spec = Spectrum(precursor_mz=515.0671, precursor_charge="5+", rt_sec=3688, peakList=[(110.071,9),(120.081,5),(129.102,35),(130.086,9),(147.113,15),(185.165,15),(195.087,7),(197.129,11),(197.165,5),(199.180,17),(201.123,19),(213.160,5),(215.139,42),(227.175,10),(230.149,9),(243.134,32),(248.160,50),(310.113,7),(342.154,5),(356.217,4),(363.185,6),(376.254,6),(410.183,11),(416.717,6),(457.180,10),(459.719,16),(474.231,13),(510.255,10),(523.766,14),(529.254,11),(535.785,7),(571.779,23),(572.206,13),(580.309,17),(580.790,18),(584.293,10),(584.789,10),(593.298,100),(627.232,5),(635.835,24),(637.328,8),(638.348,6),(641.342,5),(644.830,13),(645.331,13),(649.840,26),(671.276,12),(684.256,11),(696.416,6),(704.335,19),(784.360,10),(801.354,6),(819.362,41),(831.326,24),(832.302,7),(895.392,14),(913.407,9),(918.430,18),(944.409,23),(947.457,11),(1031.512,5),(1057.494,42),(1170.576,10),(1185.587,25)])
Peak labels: 147.113 = y1; 248.160 = y2; 363.185 = y3; 510.255 = y4; 704.335 = y6; 819.362 = y7; 410.183 = y7++; 918.430 = y8; 459.719 = y8++; 1031.512 = y9; 637.328 = y11++; 696.416 = b6; 535.785 = b10++; 1185.587 = b11; 593.298 = b11++; 649.840 = b12++; 129.102 = y1-H2O; 130.086 = y1-NH3; 230.149 = y2-H2O; 801.354 = y7-H2O; 571.779 = y10-H2O++; 584.293 = b11-H2O++; 584.789 = b11-NH3++; 185.165 = internal LV-CO; 195.087 = internal GH; 199.180 = internal LL-CO; 213.160 = internal LV; 215.139 = internal LE-CO; 227.175 = internal LL; 243.134 = internal LE; 310.113 = internal DGH; 342.154 = internal FGH; 356.217 = internal ILE; 457.180 = internal DGHF; 110.071 = H immonium; 120.081 = F immonium
Matches:
1. KLLFGHSTEGDILELVDGHFDTK, 99%
Mods: none; Monoisotopic mass: 2570.3017 Da; Intensity explained: 63%; Protein: Enolase-phosphatase E1 (ENOPH1, Q9UHY7); Location: 161-183; Protein's organism: Homo sapiens

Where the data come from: The sample derives from Homo sapiens. Frag. method: HCD.